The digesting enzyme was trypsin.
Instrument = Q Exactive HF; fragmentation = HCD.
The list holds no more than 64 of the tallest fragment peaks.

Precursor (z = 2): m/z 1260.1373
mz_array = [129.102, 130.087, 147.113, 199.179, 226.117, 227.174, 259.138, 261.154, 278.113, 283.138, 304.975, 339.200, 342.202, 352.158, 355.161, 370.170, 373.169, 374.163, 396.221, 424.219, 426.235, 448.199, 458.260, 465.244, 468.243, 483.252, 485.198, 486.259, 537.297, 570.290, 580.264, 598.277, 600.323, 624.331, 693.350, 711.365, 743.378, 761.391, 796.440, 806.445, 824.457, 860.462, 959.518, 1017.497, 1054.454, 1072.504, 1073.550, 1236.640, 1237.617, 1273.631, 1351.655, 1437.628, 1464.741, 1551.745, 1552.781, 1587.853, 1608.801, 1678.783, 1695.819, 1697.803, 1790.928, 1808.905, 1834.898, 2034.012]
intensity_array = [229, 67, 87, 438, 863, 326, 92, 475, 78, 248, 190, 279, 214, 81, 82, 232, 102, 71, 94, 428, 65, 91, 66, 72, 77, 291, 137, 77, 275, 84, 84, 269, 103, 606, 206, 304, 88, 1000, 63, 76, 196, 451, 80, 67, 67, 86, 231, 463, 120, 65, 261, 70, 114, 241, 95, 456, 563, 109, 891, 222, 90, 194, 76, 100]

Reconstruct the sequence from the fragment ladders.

Given a precursor m/z of 1260.1373 and a charge of 2+, the neutral mass equals 2518.260 Da.

Reading from the C-terminal end, the y series starts at water plus a proton (19.018):
y1 147.113: +128.095 = K
y2 261.154: +114.041 = N
y3 424.219: +163.065 = Y
y4 537.297: +113.078 = L/I
y5 624.331: +87.034 = S
y6 761.391: +137.060 = H
y7 860.462: +99.071 = V
y8 959.518: +99.056 = V
y10 1236.640: +277.122 = possibly N + Y
y11 1351.655: +115.015 = D
y12 1464.741: +113.086 = L/I
y14 1608.801: +144.060 = possibly G + S
y15 1695.819: +87.018 = S
y16 1808.905: +113.086 = L/I
y18 2034.012: +225.107 = possibly P + Q
Last y ion to MH+: 485.26 = an open gap

b ladder from the N-terminus, baseline proton = 1.007:
b2 227.174: +226.167 = a gap consistent with L/I + L/I
b3 342.202: +115.028 = D
b5 486.259: +144.057 = possibly G + S
b7 711.365: +225.106 = possibly P + Q
b8 824.457: +113.092 = L/I

These steps get as far as <226.167>D<144.057><225.106>LS<144.060>LD<277.122>VVHSLYNK, leaving the gaps open. Leu and Ile weigh the same, so both are written L.

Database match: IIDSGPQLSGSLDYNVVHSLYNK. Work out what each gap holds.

226.167 = II (calculated 226.168)
144.057 = SG (calculated 144.053)
225.106 = PQ (calculated 225.111)
144.060 = GS (calculated 144.053)
277.122 = YN (calculated 277.106)
The whole peptide comes to 2518.270 Da, against 2518.260 measured.

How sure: 99%
Ions assigned:
- y6, 761.391
- y15, 1695.819
- PQ internal, 226.117
- y5, 624.331
- y14, 1608.801
- y2, 261.154
- y10, 1236.640
- y7, 860.462
- a2, 199.179
- y3, 424.219
- b2, 227.174
- b7, 711.365
- PQLSG internal, 483.252
- PQL internal, 339.200
- y4, 537.297
- y11, 1351.655
- GPQ internal, 283.138
- SGPQ internal, 370.170
- y1-H2O, 129.102
- b3, 342.202
- b7-H2O, 693.350
- b8, 824.457
- y16, 1808.905
- y12, 1464.741
- y15-NH3, 1678.783
- IDSG internal, 373.169
- y18, 2034.012
- GPQL internal, 396.221
- y16-H2O, 1790.928
- y6-H2O, 743.378
- y1, 147.113
- y8, 959.518
- YN internal, 278.113
- b5, 486.259
- b5-H2O, 468.243
- b8-H2O, 806.445
- y1-NH3, 130.087
- a5, 458.260
- PQLS internal, 426.235